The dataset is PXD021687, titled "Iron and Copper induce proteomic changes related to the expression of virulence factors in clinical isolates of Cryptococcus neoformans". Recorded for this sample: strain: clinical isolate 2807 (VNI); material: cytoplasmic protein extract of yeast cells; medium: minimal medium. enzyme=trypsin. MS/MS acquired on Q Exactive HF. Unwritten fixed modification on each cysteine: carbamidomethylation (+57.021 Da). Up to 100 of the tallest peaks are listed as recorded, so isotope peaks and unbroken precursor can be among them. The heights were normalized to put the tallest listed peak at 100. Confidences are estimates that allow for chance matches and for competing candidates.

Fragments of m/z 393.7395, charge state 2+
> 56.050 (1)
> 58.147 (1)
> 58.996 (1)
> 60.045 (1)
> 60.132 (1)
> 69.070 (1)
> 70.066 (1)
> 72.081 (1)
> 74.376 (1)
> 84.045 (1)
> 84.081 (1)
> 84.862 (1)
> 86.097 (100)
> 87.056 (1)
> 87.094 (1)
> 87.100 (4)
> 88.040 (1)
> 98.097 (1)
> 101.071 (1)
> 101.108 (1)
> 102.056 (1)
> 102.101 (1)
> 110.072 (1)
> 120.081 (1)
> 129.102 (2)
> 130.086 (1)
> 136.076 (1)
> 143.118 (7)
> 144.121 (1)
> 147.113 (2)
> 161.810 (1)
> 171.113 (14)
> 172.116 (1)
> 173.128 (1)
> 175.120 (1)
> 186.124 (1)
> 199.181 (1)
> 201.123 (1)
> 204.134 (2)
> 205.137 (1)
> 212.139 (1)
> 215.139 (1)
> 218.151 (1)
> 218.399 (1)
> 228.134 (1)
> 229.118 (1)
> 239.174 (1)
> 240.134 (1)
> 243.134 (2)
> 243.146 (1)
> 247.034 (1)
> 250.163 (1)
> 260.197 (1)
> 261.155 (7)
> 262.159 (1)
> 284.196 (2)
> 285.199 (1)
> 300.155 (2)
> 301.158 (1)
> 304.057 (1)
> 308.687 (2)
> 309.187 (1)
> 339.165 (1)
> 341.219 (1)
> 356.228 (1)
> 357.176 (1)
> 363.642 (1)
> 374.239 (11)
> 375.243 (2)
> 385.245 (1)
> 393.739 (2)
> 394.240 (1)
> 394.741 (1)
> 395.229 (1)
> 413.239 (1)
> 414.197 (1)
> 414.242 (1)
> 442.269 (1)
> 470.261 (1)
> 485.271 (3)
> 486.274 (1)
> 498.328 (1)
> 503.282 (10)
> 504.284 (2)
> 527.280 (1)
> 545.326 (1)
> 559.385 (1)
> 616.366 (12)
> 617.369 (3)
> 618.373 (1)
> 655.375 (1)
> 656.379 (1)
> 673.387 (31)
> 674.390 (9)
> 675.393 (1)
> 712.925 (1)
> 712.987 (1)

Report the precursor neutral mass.
785.464 Da, i.e. (m/z − 1.00728) × 2.

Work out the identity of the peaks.
147.113,y1
204.134,y2
261.155,y3
374.239,y4
503.282,y5
616.366,y6
308.687,y6(2+)
673.387,y7
171.113,b2
284.196,b3
413.239,b4
129.102,y1-18
130.086,y1-17
186.124,y2-18
243.146,y3-18
356.228,y4-18
485.271,y5-18
655.375,y7-18
143.118,a2
385.245,a4
393.739,prec(2+)
215.139,internal LE-28
228.134,internal LGG
243.134,internal LE
300.155,internal GLE
357.176,internal ELGG
84.045,Imm-E-18
84.081,Imm-K-17
86.097,Imm-L/I
101.108,Imm-K
102.056,Imm-E
87.100,Imm-L/I isotope
144.121,a2 isotope
172.116,b2 isotope
205.137,y2 isotope
262.159,y3 isotope
285.199,b3 isotope
301.158,internal GLE isotope
309.187,y6(2+) isotope
375.243,y4 isotope
394.240,prec(2+) isotope
394.741,prec(2+) 2nd isotope
414.242,b4 isotope
486.274,y5-18 isotope
504.284,y5 isotope
617.369,y6 isotope
618.373,y6 2nd isotope
656.379,y7-18 isotope
674.390,y7 isotope
675.393,y7 2nd isotope

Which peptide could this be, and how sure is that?
LGLELGGK (99%)